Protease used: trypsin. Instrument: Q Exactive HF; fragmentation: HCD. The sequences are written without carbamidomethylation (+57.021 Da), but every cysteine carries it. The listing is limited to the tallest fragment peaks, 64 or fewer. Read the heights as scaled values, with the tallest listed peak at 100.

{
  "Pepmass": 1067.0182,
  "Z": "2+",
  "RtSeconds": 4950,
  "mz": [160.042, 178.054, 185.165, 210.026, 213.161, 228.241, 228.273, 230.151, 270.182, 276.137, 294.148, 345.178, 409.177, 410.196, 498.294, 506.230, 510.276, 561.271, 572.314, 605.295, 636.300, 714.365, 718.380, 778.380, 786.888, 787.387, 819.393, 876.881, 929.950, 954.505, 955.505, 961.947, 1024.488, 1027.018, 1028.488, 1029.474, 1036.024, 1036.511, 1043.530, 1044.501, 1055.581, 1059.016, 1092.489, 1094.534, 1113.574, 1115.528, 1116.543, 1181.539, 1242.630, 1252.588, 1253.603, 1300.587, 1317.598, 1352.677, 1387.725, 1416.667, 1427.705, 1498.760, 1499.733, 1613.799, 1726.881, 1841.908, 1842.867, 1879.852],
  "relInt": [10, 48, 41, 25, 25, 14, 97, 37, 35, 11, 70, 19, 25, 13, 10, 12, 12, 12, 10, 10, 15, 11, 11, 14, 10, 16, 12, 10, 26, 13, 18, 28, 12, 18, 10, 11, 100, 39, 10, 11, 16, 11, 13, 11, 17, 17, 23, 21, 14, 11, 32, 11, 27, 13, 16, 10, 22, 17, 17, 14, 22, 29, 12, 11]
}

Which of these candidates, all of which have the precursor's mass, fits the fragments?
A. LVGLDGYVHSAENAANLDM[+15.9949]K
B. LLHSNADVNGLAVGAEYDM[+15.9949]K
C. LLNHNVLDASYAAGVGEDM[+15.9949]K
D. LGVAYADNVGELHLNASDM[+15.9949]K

A; LVGLDGYVHSAENAANLDM[+15.9949]K.

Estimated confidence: 99%
Ion assignments:
185.17 → a2
213.16 → b2
230.15 → y2-CH4SO
270.18 → b3
276.14 → y2-H2O
294.15 → y2
345.18 → y3-CH4SO
409.18 → y3
498.29 → b5
636.30 → y5
718.38 → b7
778.38 → y7
954.51 → b9
1092.49 → y10
1115.53 → y11-CH4SO
1252.59 → y12-CH4SO